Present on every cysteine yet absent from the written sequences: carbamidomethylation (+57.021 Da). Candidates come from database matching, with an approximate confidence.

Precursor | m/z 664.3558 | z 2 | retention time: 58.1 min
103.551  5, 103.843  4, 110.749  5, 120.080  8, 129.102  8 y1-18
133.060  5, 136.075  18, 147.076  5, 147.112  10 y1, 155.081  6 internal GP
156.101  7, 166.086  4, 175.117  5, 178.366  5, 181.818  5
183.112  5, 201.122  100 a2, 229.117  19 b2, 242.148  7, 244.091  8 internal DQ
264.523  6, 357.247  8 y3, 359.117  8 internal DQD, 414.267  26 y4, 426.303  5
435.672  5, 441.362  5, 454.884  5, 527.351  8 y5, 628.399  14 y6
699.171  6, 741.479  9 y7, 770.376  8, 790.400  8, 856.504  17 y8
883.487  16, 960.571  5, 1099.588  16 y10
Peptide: DIDQDLTLGPIK
Est. probability: 99%
Molecular formula: C58H98N14O21
Calculated monoisotopic mass: 1326.7031 Da
Mass error: -4.6 ppm
Share of listed intensity explained: 62%
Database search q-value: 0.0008
Protein match: ZP domain-containing protein-like (LOC116301744, A0A6P8IIX3)

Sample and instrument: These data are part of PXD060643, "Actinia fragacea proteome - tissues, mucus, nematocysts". The biological source of the sample is Actinia fragacea. Experimental condition: extract: SDT buffer protein extract, trypsin digest. Proteins were digested with trypsin. The instrument in this experiment was Q Exactive HF.